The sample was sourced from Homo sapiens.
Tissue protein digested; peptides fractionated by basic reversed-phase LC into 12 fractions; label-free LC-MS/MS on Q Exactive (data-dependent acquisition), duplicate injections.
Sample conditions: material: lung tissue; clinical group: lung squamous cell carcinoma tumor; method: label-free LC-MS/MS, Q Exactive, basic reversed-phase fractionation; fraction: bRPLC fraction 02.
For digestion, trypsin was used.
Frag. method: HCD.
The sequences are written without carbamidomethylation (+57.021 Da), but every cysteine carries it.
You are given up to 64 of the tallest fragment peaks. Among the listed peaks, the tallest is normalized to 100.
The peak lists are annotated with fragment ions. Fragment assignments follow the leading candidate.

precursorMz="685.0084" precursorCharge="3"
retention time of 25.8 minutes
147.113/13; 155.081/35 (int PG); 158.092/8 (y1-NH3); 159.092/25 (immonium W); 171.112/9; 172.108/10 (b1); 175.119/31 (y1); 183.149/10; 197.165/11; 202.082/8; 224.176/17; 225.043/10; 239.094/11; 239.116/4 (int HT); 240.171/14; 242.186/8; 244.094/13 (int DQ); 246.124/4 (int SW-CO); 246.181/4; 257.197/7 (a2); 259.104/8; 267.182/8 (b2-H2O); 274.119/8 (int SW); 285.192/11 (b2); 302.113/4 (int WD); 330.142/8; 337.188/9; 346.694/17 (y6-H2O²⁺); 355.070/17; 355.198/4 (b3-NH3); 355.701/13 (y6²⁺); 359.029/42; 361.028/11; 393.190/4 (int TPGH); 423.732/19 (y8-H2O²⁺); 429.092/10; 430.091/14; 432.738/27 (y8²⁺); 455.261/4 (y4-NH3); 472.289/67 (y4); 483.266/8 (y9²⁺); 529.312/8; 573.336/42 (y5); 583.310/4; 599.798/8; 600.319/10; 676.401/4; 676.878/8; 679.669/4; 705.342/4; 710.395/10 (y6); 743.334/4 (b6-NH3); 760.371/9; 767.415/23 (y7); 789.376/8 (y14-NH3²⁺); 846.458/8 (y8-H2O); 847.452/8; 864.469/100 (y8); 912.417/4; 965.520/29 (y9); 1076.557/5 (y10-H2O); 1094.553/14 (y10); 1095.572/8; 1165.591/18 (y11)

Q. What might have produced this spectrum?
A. {"(carb)-KLSSWDQAETPGHTPSLR": 0.99}

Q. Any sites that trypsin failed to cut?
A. 1, after K1.

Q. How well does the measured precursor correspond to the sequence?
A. With a calculated m/z of 685.0081, the error comes to +0.4 ppm.

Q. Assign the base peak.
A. At m/z 864.469 the ion is y8, which denotes the last 8 residues (PGHTPSLR), charge 1+.